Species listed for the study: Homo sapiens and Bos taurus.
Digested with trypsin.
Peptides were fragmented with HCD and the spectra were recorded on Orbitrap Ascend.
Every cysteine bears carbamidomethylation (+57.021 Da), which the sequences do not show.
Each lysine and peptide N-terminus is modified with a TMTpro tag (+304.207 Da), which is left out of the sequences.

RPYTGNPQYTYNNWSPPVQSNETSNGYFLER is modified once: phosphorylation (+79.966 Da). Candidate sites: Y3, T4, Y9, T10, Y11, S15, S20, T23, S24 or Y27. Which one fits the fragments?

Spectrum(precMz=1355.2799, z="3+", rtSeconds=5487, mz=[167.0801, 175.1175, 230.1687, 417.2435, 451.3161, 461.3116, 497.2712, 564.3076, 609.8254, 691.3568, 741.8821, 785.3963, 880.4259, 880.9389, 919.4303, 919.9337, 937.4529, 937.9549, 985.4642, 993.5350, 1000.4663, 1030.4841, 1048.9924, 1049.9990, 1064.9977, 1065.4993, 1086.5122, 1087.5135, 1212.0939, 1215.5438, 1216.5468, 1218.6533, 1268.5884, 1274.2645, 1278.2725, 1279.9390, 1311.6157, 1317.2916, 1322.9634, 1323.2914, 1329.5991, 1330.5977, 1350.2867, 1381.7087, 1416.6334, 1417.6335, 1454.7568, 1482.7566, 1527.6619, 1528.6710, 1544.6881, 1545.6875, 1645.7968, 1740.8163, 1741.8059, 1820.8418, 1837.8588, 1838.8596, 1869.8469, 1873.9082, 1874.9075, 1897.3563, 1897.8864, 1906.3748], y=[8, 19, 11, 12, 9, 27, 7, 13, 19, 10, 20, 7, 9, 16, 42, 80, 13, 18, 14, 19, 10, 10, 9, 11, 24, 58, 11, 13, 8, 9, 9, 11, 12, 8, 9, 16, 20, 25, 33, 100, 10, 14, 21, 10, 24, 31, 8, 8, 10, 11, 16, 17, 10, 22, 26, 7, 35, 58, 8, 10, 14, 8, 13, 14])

There is a fit between b13++ at 937.4529, b14++ at 1030.4841 and b11+ at 1645.7968 and S15, and none between b13++ at 937.4529, b14++ at 1030.4841 and b11+ at 1645.7968 and Y11. S15 fits b10++ at 741.8821, b13++ at 937.4529 and b14++ at 1030.4841; the alternative, T10, fails to. S15 fits y16++ at 919.4303, y15+ at 1740.8163 and y16+ at 1837.8588; the alternative, S20, fails to. It is on S15, making the peptide RPYTGNPQYTYNNWS[Phospho]PPVQSNETSNGYFLER.

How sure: 99%
Ion assignments:
- 919.9337: y16++ isotope
- 1065.4993: b15-H3PO4++ isotope
- 1838.8596: y16+ isotope
- 919.4303: y16++
- 1837.8588: y16+
- 1417.6335: y12+ isotope
- 461.3116: b1+
- 1741.8059: y15+ isotope
- 1064.9977: b15-H3PO4++
- 1416.6334: y12+
- 1740.8163: y15+
- 741.8821: b10++
- 993.5350: b6+
- 609.8254: b8++
- 175.1175: y1+
- 937.9549: b13++ isotope
- 1545.6875: y13+ isotope
- 1544.6881: y13+
- 1874.9075: b13+ isotope
- 985.4642: y8+
- 1330.5977: y11+ isotope
- 564.3076: y4+
- 937.4529: b13++
- 1087.5135: y9+ isotope
- 417.2435: y3+
- 1528.6710: y13-NH3+ isotope
- 1218.6533: b8+
- 1086.5122: y9+
- 1381.7087: b9+
- 1329.5991: y11+
- 1527.6619: y13-NH3+
- 691.3568: b9++
- 1030.4841: b14++
- 1645.7968: b11+
- 1873.9082: b13+
- 1216.5468: y10+ isotope
- 1215.5438: y10+
- 880.4259: b12++
- 1454.7568: a10+
- 1482.7566: b10+
- 1820.8418: y16-NH3+
- 497.2712: b6++